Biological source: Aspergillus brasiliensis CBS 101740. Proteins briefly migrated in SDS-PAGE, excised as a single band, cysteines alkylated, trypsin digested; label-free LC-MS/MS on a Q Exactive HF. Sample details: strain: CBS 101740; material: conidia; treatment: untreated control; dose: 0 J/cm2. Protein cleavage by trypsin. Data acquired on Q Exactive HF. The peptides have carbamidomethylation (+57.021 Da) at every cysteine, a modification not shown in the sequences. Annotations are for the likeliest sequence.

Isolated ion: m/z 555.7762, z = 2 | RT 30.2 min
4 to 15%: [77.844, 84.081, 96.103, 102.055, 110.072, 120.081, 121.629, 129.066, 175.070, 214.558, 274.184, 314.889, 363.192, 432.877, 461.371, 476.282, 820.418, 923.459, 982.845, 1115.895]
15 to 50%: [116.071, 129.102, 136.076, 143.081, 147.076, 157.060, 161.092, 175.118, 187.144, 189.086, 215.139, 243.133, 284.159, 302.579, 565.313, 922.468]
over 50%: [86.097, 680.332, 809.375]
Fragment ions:
ion	m/z
y1	175.12
y2	274.18
y4	565.31
y5	680.33
y6	809.38
y7	922.47
b2	189.09
b3-H2O	284.16
a2	161.09
int. TL-CO	187.14
int. TL	215.14
int. LE	243.13
L/I immonium	86.10
E immonium	102.06
Y immonium	136.08
What it could be:
1) STLEDYQVR (prob. 99%)
Calculated monoisotopic mass: 1109.5353 Da | Mass error: +2.3 ppm | Share of listed intensity explained: 61% | Bonds covered: 6 of 8 | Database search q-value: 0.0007 | Source protein: Importin N-terminal domain-containing protein (ASPBRDRAFT_56481, A0A1L9UGB0) | Precursor neutral mass: 1109.538 Da